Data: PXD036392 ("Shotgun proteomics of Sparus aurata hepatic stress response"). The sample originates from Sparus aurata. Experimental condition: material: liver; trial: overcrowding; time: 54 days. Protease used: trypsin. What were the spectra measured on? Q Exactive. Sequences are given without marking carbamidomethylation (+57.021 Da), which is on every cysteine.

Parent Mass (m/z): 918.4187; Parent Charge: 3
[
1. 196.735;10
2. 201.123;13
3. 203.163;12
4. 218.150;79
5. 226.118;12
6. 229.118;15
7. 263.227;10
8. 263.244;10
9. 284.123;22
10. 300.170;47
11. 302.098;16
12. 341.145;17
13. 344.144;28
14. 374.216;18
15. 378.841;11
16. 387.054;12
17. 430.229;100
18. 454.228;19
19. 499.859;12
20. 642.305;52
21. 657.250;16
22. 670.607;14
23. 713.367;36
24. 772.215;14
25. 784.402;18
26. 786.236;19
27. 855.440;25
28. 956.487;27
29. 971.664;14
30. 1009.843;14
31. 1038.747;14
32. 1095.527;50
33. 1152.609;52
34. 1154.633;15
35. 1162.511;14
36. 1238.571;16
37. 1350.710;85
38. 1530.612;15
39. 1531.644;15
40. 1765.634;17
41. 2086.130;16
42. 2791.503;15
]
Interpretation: IDDADDTKPEEWDKPENIPDPDAK, probability 90%
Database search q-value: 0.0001; Order not fixed by the main ion series: I1-D2, A4-D13, P15-I18, P19-D20, P21-D22, A23-K24
Assignments:
m/z 201.12: a2
m/z 218.15: y2
m/z 229.12: b2
m/z 284.12: PDA internal
m/z 302.10: DDA internal
m/z 341.15: PEN internal
m/z 344.14: b3
m/z 430.23: y4
m/z 454.23: PENI internal
m/z 642.31: y6
m/z 657.25: PEEWD internal
m/z 1095.53: y10
m/z 1162.51: b20++
m/z 1530.61: b13